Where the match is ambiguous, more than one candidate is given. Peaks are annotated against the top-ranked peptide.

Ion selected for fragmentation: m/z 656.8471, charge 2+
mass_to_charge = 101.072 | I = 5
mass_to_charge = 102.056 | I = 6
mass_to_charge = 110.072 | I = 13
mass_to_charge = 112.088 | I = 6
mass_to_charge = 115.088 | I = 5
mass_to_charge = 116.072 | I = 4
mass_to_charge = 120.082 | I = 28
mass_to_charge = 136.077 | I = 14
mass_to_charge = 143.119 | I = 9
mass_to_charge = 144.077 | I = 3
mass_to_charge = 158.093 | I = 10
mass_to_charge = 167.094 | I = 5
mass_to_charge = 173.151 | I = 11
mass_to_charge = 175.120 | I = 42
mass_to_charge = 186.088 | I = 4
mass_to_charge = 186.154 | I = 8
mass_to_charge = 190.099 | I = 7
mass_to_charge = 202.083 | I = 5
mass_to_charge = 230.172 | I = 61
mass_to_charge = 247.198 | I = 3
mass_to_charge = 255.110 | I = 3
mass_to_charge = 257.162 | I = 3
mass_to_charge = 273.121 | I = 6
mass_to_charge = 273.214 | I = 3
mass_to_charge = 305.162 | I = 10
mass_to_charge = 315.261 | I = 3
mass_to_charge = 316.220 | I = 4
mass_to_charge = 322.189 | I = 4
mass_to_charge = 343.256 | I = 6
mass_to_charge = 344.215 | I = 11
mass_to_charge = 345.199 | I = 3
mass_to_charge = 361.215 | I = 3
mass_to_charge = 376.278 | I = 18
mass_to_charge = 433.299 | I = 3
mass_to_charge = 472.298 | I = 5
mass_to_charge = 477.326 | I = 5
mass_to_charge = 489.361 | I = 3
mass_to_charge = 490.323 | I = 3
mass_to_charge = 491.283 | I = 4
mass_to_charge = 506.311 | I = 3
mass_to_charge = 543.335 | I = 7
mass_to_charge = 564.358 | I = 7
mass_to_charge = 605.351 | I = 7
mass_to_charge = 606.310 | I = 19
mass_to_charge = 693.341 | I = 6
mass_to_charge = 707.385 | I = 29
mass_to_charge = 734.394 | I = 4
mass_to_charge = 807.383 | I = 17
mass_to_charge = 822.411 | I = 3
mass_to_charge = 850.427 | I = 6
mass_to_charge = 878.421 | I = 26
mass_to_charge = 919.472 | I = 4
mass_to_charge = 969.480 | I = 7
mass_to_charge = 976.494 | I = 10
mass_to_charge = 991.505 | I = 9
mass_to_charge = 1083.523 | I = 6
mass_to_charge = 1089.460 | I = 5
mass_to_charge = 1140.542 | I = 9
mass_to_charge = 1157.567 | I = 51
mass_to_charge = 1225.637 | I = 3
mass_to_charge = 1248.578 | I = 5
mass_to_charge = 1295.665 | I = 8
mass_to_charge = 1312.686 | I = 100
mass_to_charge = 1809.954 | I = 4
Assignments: 175.120 [y1 +R]; 322.189 [y2 +F]; 506.311 [y4 +AL]; 707.385 [y6 +SN]; 822.411 [y7 +D]; 969.480 [y8 +F]; 344.215 [b1 +(tmt)-N]; 491.283 [b2 +F]; 606.310 [b3 +D]; 693.341 [b4 +S]; 807.383 [b5 +N]; 878.421 [b6 +A]; 991.505 [b7 +L]; 158.093 [y1-NH3]; 305.162 [y2-NH3]; 316.220 [a1]; 850.427 [a6]; 1312.686 [parent]; 255.110 [SNA-H2O internal]; 273.121 [SNA internal]; 112.088 [immonium R-NH3]; 120.082 [immonium F]; 230.172 [whole tag]
Plausible peptides:
- (tmt)-NFDSNALFR [0.99]
PTMs: a TMT 6/10/11-plex tag on the N-terminus
Chemical formula: C56[13C]4H90N15[15N]O17
Theoretical neutral mass: 1311.6774 Da
Mass error: +1.7 ppm
Bond coverage: 8 of 8
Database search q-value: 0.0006
Observed mass: 1311.680 Da

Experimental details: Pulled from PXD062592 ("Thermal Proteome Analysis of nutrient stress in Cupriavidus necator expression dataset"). The sample is from Cupriavidus necator H16. Experimental condition: strain: H16; material: cells. Digestion: trypsin. Spectra from Q Exactive. These are deconvoluted peaks, so an ion of higher charge, the precursor included, can appear at its 1+ m/z.